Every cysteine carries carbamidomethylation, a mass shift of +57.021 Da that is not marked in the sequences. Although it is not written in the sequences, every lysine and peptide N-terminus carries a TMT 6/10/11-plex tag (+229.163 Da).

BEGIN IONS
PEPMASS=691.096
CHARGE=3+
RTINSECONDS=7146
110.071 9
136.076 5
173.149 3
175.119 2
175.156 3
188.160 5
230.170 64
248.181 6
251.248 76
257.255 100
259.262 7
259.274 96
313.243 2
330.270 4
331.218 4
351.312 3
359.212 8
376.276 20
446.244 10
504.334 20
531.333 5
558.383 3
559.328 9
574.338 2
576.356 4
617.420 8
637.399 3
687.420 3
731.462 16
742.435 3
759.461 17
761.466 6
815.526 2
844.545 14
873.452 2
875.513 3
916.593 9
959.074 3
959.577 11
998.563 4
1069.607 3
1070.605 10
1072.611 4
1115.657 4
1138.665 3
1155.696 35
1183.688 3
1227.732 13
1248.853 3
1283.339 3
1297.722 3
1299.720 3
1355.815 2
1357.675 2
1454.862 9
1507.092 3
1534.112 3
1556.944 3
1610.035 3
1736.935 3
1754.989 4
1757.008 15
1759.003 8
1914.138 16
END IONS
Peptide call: ESIKPVDINIQK
Certainty: high, 99%
Modified residues: only the fixed ones
Formula: C85[13C]12H166N19[15N]3O26
Monoisotopic mass: 2070.2657 Da
Intensity explained: 36%
Backbone bonds with an ion: 10 of 11
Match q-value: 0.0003
Source protein: ZMYND11 (MGAL_10B028876, A0A8B6BFZ3)
Protein positions: 307-318
Organism: Mytilus galloprovincialis
Neutral mass: 2070.266 Da
Stretches of unproven order: P5-V6
Annotation: 376.276 = y1 +K | 504.334 = y2 +Q | 617.420 = y3 +I | 731.462 = y4 +N | 844.545 = y5 +I | 959.577 = y6 +D | 1155.696 = y8 +PV | 359.212 = b1 +E | 446.244 = b2 +S | 559.328 = b3 +I | 916.593 = b4 +K | 1227.732 = b7 +PVD | 1454.862 = b9 +IN | 1138.665 = y8-NH3 | 331.218 = a1 | 531.333 = a3 | 558.383 = SIK internal | 230.170 = tag ion

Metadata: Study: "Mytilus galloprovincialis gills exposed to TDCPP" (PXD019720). The analysed material came from Mytilus galloprovincialis. Sample conditions: run type: fraction series; material: gills; mixed conditions: control, solvent control (acetone) and TDCPP 10 µg/L at 7 and 28 days; extract: high pH reversed-phase peptide fraction; fraction: fraction 6. Protein cleavage by trypsin. Acquisition instrument: LTQ Orbitrap Elite.